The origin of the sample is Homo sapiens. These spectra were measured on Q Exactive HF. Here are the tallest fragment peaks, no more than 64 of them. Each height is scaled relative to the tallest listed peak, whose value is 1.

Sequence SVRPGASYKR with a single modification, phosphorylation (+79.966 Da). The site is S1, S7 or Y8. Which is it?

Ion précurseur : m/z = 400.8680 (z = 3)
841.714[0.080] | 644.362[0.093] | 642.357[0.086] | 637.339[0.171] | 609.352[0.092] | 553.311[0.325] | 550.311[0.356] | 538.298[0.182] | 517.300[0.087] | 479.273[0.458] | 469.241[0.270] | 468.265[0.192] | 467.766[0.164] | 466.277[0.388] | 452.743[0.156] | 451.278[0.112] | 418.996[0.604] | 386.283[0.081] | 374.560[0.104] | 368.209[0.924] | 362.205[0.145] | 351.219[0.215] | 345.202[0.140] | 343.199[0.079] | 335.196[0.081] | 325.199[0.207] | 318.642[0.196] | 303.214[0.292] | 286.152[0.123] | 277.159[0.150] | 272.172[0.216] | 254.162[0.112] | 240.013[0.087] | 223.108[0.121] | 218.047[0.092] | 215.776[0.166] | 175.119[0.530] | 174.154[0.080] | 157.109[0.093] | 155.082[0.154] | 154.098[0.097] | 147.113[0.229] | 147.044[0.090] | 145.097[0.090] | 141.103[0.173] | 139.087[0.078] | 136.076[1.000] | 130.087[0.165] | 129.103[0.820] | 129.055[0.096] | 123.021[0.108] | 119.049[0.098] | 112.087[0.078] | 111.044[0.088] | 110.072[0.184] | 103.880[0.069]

Judged by y4++ at 277.159, y8++ at 467.766 and y4 at 553.311, the fit is to S1 and not to S7. The ion evidence from y3 at 466.277, y8++ at 467.766 and y4 at 553.311 matches a modified S1 and not a modification on Y8. site: S1 | peptide: S(+79.97)VRPGASYKR.

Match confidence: very strong
Peak annotations:
175.12  y1
303.21  y2
466.28  y3
553.31  y4
277.16  y4++
467.77  y8++
517.30  y9++
345.20  y9+++
157.11  y1-H2O
325.20  b3-H3PO4
479.27  b5-H3PO4
550.31  b6-H3PO4
637.34  b7-H3PO4
368.21  prec-H3PO4+++
155.08  internal PG
254.16  internal RP
112.09  imm R-NH3
136.08  imm Y
468.27  y8++ iso1